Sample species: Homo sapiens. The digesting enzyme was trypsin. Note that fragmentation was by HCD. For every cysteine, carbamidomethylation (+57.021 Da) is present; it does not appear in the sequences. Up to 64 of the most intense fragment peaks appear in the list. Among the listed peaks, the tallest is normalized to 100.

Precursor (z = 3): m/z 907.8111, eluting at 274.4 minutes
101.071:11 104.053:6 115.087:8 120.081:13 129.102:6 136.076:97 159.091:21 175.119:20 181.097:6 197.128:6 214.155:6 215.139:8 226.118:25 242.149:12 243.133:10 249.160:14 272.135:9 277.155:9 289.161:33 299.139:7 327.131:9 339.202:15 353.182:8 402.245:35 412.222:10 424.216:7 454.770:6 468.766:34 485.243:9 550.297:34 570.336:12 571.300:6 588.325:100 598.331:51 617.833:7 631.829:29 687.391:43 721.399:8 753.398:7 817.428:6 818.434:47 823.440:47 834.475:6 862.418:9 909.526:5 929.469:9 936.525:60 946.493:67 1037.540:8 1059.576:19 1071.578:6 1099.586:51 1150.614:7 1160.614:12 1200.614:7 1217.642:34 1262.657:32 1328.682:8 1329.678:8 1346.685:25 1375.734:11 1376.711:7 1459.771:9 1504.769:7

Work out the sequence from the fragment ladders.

The precursor is at m/z 907.8111, its charge is 3+, and its neutral mass is 2720.411 Da.

y-ion series, C-terminus onward, starting at 19.018 (water plus a proton):
y1 175.119: +156.101 = R
y2 289.161: +114.042 = N
y3 402.245: +113.084 = L/I
y4 588.325: +186.080 = W
y5 687.391: +99.066 = V
y6 818.434: +131.043 = M
y7 946.493: +128.059 = Q
y8 1059.576: +113.083 = L/I
y9 1160.614: +101.038 = T
y10 1217.642: +57.028 = G
y11 1346.685: +129.043 = E
y12 1459.771: +113.086 = L/I
The whole peptide (MH+) lies 1261.65 above the last y ion, matching an unread stretch

b ladder, read from the N-terminal end, beginning with a proton (1.007):
b 485.243: +484.236 = an unread stretch
b 598.331: +113.088 = L/I
b 823.440: +225.109 = a gap that may be P + Q (this step gives no order)
b 936.525: +113.085 = L/I
b 1099.586: +163.061 = Y
b 1262.657: +163.071 = Y
b 1375.734: +113.077 = L/I
b 1504.769: +129.035 = E

Reading, N- to C-terminus: <484.236>L<225.109>LYYLEGTLQMVWLNR (unresolved stretches are given as masses). Each L may be isoleucine.

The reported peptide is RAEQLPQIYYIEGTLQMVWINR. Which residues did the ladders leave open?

- RAEQ: calculated 484.239, observed 484.236
- PQ: calculated 225.111, observed 225.109
Whole peptide: calculated 2720.411 Da, measured 2720.411.

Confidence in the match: 99%
Explained peaks:
* 175.119 = y1
* 289.161 = y2
* 402.245 = y3
* 588.325 = y4
* 687.391 = y5
* 818.434 = y6
* 946.493 = y7
* 1059.576 = y8
* 1160.614 = y9
* 1217.642 = y10
* 1346.685 = y11
* 1459.771 = y12
* 485.243 = b4
* 598.331 = b5
* 823.440 = b7
* 412.222 = b7^2
* 936.525 = b8
* 468.766 = b8^2
* 1099.586 = b9
* 550.297 = b9^2
* 1262.657 = b10
* 631.829 = b10^2
* 1375.734 = b11
* 1504.769 = b12
* 272.135 = y2-NH3
* 571.300 = y4-NH3
* 929.469 = y7-NH3
* 1200.614 = y10-NH3
* 1328.682 = y11-H2O
* 570.336 = a5
* 197.128 = int(TL-H2O)
* 214.155 = int(QL-CO)
* 215.139 = int(TL)
* 226.118 = int(PQ)
* 242.149 = int(QL)
* 243.133 = int(IE)
* 249.160 = int(IY-CO)
* 277.155 = int(IY)
* 299.139 = int(YY-CO)
* 327.131 = int(YY)
* 339.202 = int(QLP)
* 101.071 = immonium Q
* 104.053 = immonium M
* 136.076 = immonium Y
* 159.091 = immonium W
* 1329.678 = y11-H2O 13C